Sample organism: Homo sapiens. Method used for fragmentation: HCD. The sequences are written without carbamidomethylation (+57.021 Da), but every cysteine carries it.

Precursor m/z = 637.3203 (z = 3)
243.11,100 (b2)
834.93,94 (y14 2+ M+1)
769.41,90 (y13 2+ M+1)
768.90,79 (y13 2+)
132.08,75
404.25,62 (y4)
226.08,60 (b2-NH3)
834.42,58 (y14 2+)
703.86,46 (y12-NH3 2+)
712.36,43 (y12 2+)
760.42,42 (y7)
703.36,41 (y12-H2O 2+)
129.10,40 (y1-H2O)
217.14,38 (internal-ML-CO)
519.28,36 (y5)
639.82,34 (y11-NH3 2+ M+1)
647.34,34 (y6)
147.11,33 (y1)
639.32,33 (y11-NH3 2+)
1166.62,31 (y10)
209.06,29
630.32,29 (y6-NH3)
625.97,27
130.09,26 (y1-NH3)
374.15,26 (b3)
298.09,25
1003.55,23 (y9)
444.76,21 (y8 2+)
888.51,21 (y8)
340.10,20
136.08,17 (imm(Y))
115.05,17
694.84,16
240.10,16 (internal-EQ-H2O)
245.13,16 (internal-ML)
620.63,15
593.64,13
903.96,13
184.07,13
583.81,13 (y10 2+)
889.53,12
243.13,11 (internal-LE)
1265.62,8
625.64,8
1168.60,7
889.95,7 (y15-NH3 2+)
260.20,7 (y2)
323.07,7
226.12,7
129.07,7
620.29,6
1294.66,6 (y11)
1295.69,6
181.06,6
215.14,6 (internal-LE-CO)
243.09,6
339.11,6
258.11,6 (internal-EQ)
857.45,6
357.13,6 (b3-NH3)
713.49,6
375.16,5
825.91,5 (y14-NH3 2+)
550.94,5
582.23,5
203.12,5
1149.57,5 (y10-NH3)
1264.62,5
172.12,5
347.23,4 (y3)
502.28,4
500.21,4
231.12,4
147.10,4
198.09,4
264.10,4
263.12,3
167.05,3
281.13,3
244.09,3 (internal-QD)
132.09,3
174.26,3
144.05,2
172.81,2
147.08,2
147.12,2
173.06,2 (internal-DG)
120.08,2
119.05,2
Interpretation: NQMLEQYDKLQDGSIK [99%]
PTMs: none
Molecular formula: C81H132N22O29S
Share of listed intensity explained: 74%
Bonds covered: 14 of 15
Protein match: Protein-L-isoaspartate(D-aspartate) O-methyltransferase (PCMT1, P22061)
Organism: Homo sapiens
Observed mass: 1908.939 Da
Residues the ladder does not order: N1-Q2